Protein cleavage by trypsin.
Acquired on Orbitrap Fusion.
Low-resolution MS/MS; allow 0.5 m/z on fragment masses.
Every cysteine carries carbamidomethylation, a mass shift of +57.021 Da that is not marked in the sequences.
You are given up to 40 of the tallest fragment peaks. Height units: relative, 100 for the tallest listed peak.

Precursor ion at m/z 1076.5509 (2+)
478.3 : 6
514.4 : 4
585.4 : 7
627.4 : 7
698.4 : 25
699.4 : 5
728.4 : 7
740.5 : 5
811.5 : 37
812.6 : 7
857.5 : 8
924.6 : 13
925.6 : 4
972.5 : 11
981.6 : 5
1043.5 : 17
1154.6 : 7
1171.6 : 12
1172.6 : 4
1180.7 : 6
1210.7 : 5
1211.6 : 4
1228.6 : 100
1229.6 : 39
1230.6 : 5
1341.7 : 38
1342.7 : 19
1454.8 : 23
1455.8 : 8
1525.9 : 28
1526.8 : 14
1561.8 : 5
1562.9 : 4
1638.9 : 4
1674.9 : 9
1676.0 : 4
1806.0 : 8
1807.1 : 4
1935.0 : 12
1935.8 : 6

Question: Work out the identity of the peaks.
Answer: 478.3 [y4] | 728.4 [y6 +HL] | 857.5 [y7 +E] | 972.5 [y8 +D] | 1043.5 [y9 +A] | 1171.6 [y10 +Q] | 1228.6 [y11 +G] | 1341.7 [y12 +I] | 1454.8 [y13 +L] | 1525.9 [y14 +A] | 1638.9 [y15 +I] | 514.4 [b5] | 627.4 [b6 +I] | 698.4 [b7 +A] | 811.5 [b8 +L] | 924.6 [b9 +I] | 981.6 [b10 +G] | 1180.7 [b12 +QA] | 1561.8 [b15 +DEH] | 1674.9 [b16 +L] | 1806.0 [b17 +M] | 1935.0 [b18 +E] | 1154.6 [y10-17] | 1210.7 [y11-18] | 699.4 [b7 M+1] | 812.6 [b8 M+1] | 925.6 [b9 M+1] | 1172.6 [y10 M+1] | 1229.6 [y11 M+1] | 1342.7 [y12 M+1] | 1455.8 [y13 M+1] | 1526.8 [y14 M+1] | 1562.9 [b15 M+1] | 1676.0 [b16 M+1] | 1807.1 [b17 M+1] | 1935.8 [b18 M+1]

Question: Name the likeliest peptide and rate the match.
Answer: AIEEAIALIGQADEHLMEAK
Probability: 99%

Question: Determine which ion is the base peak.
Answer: m/z 1228.6 is assigned as y11, that is, the last 11 residues (GQADEHLMEAK), charge 1+.

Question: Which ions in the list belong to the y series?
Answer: y4, y6, y7, y8, y9, y10, y11, y12, y13, y14 and y15.

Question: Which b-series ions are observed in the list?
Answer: b5, b6, b7, b8, b9, b10, b12, b15, b16, b17 and b18.